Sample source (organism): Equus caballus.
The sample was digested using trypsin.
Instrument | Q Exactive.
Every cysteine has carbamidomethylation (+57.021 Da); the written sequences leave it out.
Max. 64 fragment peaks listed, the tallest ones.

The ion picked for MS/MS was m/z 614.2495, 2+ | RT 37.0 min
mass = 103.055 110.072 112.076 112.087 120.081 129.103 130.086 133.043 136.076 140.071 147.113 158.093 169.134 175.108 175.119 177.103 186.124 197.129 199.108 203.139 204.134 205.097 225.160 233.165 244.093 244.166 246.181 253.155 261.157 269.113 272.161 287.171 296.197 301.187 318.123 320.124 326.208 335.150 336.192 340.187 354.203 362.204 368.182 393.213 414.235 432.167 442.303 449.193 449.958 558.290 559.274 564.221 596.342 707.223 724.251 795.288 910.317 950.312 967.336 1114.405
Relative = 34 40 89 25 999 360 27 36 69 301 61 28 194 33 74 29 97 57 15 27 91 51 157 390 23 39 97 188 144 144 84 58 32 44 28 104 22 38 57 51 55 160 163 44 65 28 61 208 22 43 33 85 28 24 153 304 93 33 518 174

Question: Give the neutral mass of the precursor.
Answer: The calculation (m/z − 1.00728) × 2 returns 1226.484 Da.

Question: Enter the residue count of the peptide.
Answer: 10 amino acid residues.

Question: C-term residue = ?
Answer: Arginine (R).

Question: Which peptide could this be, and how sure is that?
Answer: IFGDACDNCR [almost certain]

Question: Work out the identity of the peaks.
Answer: 112.087 [imm. R-NH3] | 120.081 [imm. F] | 133.043 [imm. C(cam)] | 158.093 [y(1)-NH3] | 175.119 [y(1)] | 177.103 [int FG-CO] | 205.097 [int FG] | 233.165 [a(2)] | 244.093 [int GDA] | 261.157 [b(2)] | 318.123 [y(2)-NH3] | 320.124 [int FGD] | 335.150 [y(2)] | 432.167 [y(3)-NH3] | 449.193 [y(3)] | 564.221 [y(4)] | 707.223 [y(5)-NH3] | 724.251 [y(5)] | 795.288 [y(6)] | 910.317 [y(7)] | 950.312 [y(8)-NH3] | 967.336 [y(8)] | 1114.405 [y(9)]

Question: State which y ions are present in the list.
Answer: y1, y2, y3, y4, y5, y6, y7, y8 and y9.

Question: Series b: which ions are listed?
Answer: b2.

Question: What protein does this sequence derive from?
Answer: Thrombospondin-4 (THBS4, F7E0P3), residues 538 to 547.

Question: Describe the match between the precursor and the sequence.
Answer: The calculated m/z equals 614.2477; accordingly, the error equals +2.9 ppm.